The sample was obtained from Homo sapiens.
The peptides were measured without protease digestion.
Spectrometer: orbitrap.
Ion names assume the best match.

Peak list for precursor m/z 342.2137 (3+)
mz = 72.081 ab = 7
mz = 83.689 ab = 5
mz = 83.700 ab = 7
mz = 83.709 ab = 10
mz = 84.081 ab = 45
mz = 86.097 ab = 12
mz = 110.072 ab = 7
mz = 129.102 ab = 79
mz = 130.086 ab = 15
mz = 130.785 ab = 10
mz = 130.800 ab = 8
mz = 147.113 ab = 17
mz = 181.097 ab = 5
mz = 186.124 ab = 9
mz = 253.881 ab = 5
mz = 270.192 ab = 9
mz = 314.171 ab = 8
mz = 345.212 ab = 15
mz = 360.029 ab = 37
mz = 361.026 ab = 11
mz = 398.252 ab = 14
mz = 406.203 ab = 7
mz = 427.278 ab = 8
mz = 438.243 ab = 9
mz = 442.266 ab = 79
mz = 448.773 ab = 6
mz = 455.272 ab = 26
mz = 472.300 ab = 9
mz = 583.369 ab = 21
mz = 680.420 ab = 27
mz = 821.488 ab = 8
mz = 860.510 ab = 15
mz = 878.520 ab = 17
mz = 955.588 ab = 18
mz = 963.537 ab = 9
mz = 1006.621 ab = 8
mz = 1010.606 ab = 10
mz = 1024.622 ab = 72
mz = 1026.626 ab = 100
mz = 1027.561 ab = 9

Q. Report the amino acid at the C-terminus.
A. Lysine (K)

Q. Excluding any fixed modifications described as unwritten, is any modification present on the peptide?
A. No.

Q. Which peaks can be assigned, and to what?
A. 147.113 [y1 +K]; 345.212 [y3 +PT]; 442.266 [y4 +P]; 270.192 [b2 +RL]; 398.252 [b3 +Q]; 455.272 [b4 +G]; 583.369 [b5 +K]; 680.420 [b6 +P]; 878.520 [b8 +PT]; 129.102 [y1-H2O]; 130.086 [y1-NH3]; 438.243 [b4-NH3]; 860.510 [b8-H2O]; 427.278 [a4]; 1024.622 [parent]; 84.081 [immonium K-NH3]; 86.097 [immonium L/I]

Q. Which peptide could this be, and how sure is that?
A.
1. RLQGKPPTK (confidence 0.99)

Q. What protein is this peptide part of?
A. MBT domain-containing protein 1 (MBTD1, Q05BQ5), residues 94 to 102 (shared; other genes: 1).

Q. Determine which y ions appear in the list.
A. y1, y3 and y4.

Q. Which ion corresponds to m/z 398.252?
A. For m/z 398.252, the assignment is b3: the first 3 residues (RLQ), charge 1+.

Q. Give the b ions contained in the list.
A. b2, b3, b4, b5, b6 and b8.